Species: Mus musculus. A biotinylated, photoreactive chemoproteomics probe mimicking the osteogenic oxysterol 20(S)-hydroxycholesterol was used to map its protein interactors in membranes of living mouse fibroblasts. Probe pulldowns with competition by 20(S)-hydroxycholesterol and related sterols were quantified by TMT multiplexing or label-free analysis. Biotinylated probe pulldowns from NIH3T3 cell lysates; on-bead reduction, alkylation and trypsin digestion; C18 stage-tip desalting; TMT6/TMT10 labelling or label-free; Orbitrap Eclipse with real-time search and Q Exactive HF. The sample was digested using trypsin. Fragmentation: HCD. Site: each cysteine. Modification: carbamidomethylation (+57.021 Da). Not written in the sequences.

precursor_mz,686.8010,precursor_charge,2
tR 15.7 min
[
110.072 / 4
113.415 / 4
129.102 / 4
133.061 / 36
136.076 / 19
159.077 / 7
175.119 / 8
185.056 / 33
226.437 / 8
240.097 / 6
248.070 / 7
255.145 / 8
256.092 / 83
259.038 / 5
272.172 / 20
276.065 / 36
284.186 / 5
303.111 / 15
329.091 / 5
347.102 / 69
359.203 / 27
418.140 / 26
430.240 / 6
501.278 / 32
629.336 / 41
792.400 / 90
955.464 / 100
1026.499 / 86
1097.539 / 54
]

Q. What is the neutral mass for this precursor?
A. Multiplying (m/z − 1.00728) by 2 gives a neutral mass of 1371.587 Da.

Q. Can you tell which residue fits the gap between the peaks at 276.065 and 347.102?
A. The interval measures 71.037 and matches alanine (A), residue mass 71.037.

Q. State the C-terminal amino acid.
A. The residue is arginine (R).

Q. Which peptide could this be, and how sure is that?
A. {"DCAAYYQAASPR": 0.99}

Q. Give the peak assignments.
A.
136.076 → imm Y
159.077 → AS internal
175.119 → y1
248.070 → a2
255.145 → y2-NH3
272.172 → y2
276.065 → b2
303.111 → CAA internal
329.091 → b3-H2O
347.102 → b3
359.203 → y3
418.140 → b4
430.240 → y4
501.278 → y5
629.336 → y6
792.400 → y7
955.464 → y8
1026.499 → y9
1097.539 → y10

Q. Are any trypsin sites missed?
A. None.

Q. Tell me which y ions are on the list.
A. y1, y2, y3, y4, y5, y6, y7, y8, y9 and y10.

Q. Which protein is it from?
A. Protein ABHD1 (Abhd1, Q9QZC8), residues 308 to 319.